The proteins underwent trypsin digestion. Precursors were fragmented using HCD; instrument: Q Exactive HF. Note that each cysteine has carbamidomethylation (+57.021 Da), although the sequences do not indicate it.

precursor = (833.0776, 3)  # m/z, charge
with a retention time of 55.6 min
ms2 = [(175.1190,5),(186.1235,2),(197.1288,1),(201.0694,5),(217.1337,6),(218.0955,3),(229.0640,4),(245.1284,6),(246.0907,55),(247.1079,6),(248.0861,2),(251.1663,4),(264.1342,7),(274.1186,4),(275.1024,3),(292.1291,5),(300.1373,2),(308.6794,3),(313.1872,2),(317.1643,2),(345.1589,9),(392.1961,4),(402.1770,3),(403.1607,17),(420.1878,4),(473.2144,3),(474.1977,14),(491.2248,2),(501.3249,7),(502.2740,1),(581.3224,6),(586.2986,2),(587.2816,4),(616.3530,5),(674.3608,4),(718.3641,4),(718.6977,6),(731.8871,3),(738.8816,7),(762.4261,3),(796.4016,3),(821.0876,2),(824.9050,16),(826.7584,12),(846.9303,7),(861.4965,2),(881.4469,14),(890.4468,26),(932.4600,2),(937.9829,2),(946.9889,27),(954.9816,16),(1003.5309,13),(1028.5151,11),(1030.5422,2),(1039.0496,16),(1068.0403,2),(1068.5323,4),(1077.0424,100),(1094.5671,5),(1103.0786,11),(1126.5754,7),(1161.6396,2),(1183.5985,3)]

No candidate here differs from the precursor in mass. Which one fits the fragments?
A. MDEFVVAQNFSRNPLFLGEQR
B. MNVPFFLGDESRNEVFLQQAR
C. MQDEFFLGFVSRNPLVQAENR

B. For the b and y ions, the match counts are 3 for A, 16 for B and 3 for C.

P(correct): 99%
Peak labels: y(1) = 175.12; y(4) = 502.27; y(6) = 762.43; y(7) = 861.50; y(11)^2+ = 674.36; y(12)^2+ = 738.88; y(13)^2+ = 796.40; y(14)^2+ = 824.91; y(15)^2+ = 881.45; y(16)^2+ = 954.98; y(17)^2+ = 1028.52; y(18)^2+ = 1077.04; y(18)^3+ = 718.36; y(19)^2+ = 1126.58; y(20)^2+ = 1183.60; b(2) = 246.09; b(3) = 345.16; y(18)-H2O^2+ = 1068.04; y(18)-NH3^2+ = 1068.53; b(2)-NH3 = 229.06; a(2) = 218.10; a(3) = 317.16; int. VP = 197.13; int. PF-CO = 217.13; int. PF = 245.13; int. PFF = 392.20; y(18)^3+ isotope = 718.70
Likely interfering peptide: QYQALLSTESVDLVFADDGIRR, charge 3, m/z 832.76; its peaks: b(2) = 292.13; b(3) = 420.19; b(4) = 491.22; y(4) = 501.32; y(5) = 616.35; y(10) = 1161.64